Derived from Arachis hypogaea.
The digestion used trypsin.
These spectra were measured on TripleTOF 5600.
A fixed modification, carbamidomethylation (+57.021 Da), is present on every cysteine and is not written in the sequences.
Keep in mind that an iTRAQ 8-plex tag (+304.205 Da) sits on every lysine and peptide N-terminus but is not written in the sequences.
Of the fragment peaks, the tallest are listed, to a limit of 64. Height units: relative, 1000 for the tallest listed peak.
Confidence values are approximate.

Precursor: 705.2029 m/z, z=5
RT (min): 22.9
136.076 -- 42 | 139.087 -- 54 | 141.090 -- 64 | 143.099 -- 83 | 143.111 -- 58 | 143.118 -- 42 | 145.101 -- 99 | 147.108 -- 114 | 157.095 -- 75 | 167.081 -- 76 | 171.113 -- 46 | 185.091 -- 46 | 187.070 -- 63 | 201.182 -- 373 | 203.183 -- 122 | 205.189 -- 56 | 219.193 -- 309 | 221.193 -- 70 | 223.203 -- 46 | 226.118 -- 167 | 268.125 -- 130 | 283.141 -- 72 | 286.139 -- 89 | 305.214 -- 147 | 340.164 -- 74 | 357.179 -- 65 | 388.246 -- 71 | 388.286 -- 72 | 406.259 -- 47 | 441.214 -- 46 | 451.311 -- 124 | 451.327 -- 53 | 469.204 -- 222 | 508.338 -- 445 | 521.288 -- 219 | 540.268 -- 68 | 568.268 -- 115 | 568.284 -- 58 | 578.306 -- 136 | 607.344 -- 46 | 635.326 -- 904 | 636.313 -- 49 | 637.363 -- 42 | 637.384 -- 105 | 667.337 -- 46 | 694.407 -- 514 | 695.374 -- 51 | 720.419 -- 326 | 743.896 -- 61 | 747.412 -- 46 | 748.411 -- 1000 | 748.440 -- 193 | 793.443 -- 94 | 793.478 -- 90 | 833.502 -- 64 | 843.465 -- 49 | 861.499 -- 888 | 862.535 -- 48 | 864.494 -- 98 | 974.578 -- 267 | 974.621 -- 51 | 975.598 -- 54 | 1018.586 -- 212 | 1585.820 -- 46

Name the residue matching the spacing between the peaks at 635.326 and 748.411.
The match is leucine or isoleucine (L/I): gap 113.085, residue mass 113.084.

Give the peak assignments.
143.118 = internal GI-CO, 157.095 = internal VG, 167.081 = internal PS-H2O, 171.113 = internal GI, 185.091 = internal PS, 187.070 = internal GE, 226.118 = internal PQ, 283.141 = internal PQG, 286.139 = internal PST, 305.214 = intact tag, 406.259 = b1, 451.311 = y1, 469.204 = internal PQGGE, 508.338 = y2, 521.288 = b2, 568.268 = internal PQGGEV, 578.306 = b3, 635.326 = b4, 637.384 = y3, 694.407 = y4, 720.419 = a5, 748.411 = b5, 793.478 = y5, 833.502 = a6, 861.499 = b6, 864.494 = y6, 974.578 = b7

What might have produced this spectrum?
- TDGGILLPSTAQTKPQGGEVVAVGEGK (0.99)